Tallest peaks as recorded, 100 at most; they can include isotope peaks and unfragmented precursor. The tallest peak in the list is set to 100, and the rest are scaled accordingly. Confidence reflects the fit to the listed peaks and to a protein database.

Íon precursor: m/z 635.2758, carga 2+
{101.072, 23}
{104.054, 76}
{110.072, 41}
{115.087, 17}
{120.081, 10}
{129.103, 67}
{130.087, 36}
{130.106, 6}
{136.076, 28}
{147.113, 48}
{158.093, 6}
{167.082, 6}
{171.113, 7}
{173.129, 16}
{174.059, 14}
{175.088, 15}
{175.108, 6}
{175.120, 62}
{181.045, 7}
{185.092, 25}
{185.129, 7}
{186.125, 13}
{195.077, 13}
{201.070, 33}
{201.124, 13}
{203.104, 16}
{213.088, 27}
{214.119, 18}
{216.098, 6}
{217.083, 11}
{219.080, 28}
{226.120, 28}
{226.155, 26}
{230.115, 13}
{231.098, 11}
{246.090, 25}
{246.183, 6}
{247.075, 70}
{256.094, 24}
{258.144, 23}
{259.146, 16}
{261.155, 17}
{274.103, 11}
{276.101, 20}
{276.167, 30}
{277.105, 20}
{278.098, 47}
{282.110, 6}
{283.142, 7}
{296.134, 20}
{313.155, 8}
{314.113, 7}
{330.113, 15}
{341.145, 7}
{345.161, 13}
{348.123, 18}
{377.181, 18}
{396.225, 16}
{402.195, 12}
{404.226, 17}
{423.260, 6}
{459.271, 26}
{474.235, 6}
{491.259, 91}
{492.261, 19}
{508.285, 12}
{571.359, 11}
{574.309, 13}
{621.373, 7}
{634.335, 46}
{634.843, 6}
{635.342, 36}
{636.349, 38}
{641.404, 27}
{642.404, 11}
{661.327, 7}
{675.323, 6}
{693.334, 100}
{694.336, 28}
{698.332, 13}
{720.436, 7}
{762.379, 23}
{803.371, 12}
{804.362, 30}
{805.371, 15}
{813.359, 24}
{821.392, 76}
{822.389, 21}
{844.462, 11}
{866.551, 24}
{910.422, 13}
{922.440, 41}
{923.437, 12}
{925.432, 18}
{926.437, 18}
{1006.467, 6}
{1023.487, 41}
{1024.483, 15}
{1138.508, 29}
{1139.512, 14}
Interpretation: MDTTQW(ox)SQTR (moderate)
Neutral mass: 1268.537 Da
Labelled peaks: 175.120 (y1), 276.167 (y2), 404.226 (y3), 491.259 (y4), 693.334 (y5), 821.392 (y6), 922.440 (y7), 1023.487 (y8), 1138.508 (y9), 247.075 (b2), 348.123 (b3), 158.093 (y1-NH3), 474.235 (y4-NH3), 675.323 (y5-H2O), 804.362 (y6-NH3), 402.195 (y6-H2O^2+), 1006.467 (y8-NH3), 330.113 (b3-H2O), 219.080 (a2), 101.072 (imm Q), 104.054 (imm M), 492.261 (y4 13C), 694.336 (y5 13C), 805.371 (y6-NH3 13C), 822.389 (y6 13C), 923.437 (y7 13C), 1024.483 (y8 13C), 1139.512 (y9 13C)

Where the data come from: The sample was obtained from Neurospora crassa. Sample details: strain: FGSC 2489; genotype: wild type; medium: Vogel's salts, pre-grown on 2% sucrose; treatment: cellobiose; dose: 0.5%; time: 2 minute. Proteolysis: trypsin. What were the spectra measured on? Q Exactive.